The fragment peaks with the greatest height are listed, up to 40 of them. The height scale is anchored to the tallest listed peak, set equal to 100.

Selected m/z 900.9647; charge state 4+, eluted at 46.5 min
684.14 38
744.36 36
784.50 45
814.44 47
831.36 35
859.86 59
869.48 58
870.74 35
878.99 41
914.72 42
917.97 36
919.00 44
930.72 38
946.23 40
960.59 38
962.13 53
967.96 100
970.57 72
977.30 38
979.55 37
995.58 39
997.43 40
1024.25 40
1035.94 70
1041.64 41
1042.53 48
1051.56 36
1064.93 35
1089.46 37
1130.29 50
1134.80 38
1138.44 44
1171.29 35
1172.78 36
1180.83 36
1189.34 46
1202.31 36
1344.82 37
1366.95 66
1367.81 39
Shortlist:
* VVNALGFPIDGKDSIQNDGFFPVEADAPGVIDRK 0.90
PTMs: none; Chemical formula: C162H250N42O51; Calculated mass: 3599.8260 Da; Share of listed intensity explained: 17%; Bond coverage: 5 of 33; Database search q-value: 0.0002; Source protein: ATP synthase subunit alpha (atpA, P57122); Measured neutral mass: 3599.830 Da; Order not shown by the fragments: V1-D13, S14-F21, P22-E24, D26-A27, P28-K34
Annotation: 970.57 -> y9+, 1366.95 -> y13+, 784.50 -> y7+, 1138.44 -> y21++, 1041.64 -> y10+, 1367.81 -> y13+ iso1

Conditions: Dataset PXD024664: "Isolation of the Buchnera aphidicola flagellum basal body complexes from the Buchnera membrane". The sample derives from Buchnera aphidicola str. APS (Acyrthosiphon pisum). Recorded for this sample: strain: APS (symbiont of Acyrthosiphon pisum); material: Buchnera cells isolated from pea aphids; host: Acyrthosiphon pisum line LSR1, 4th instar. Digestion was done with trypsin. Spectrometer: Orbitrap Fusion. The fragment scans are low resolution (about ±0.5 m/z).